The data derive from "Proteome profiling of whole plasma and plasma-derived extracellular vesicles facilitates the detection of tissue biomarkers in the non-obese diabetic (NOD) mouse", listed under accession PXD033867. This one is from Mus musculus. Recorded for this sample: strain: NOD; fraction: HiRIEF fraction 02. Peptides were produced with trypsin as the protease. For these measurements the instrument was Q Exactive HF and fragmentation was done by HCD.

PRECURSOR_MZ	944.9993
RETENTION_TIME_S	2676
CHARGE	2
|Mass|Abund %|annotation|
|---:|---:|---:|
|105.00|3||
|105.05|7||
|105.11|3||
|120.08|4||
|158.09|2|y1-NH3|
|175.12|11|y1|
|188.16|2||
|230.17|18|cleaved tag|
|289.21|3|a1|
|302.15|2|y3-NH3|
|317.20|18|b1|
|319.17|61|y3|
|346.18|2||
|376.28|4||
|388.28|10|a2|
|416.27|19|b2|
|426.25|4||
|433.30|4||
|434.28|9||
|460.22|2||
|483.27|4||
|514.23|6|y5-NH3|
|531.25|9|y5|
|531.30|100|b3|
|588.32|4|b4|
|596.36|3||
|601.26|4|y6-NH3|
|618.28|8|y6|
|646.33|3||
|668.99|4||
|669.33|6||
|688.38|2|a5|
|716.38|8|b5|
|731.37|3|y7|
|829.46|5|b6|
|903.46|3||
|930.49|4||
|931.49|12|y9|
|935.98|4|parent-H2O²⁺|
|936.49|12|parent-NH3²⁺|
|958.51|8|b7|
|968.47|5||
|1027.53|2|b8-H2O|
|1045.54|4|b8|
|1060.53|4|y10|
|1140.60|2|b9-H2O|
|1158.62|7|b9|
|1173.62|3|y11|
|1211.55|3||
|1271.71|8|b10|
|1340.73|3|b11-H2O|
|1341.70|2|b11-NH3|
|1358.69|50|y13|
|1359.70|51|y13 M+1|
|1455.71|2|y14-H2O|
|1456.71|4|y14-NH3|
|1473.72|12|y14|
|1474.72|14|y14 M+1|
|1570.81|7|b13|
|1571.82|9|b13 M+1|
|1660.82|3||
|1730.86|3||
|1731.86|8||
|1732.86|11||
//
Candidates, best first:
1) (tmt)-SVN(deam)GQIESLISPDGSR, 99%
PTMs: a TMT 6/10/11-plex tag on the N-terminus and deamidation on N3
Error: +5.3 ppm
Intensity explained: 83%
Precursor neutral mass: 1887.984 Da